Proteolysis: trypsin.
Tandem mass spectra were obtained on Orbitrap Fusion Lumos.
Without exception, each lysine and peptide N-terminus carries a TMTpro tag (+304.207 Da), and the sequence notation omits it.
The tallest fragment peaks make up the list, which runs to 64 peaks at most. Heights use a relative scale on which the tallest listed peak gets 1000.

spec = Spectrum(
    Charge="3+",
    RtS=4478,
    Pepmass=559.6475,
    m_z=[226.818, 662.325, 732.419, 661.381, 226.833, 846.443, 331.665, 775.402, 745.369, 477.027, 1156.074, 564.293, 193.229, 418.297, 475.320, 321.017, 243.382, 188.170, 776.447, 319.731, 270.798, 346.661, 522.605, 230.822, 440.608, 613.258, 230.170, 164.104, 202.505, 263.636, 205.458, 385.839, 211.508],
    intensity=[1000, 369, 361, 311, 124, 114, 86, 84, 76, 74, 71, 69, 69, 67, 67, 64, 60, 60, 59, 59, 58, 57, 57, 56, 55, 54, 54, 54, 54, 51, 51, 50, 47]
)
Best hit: IGADAVALPENFR (confident)
Formula: C69[13C]7H122N18[15N]2O22
Precursor mass error: -0.7 ppm
Share of listed intensity explained: 37%
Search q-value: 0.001
Order not shown by the fragments: A3-D4, P9-R13
Interpreted peaks:
y(5)++	331.665
b(1)+	418.297
b(2)+	475.320
b(4)+	661.381
y(5)+	662.325
b(5)+	732.419
y(6)+	775.402
y(7)+	846.443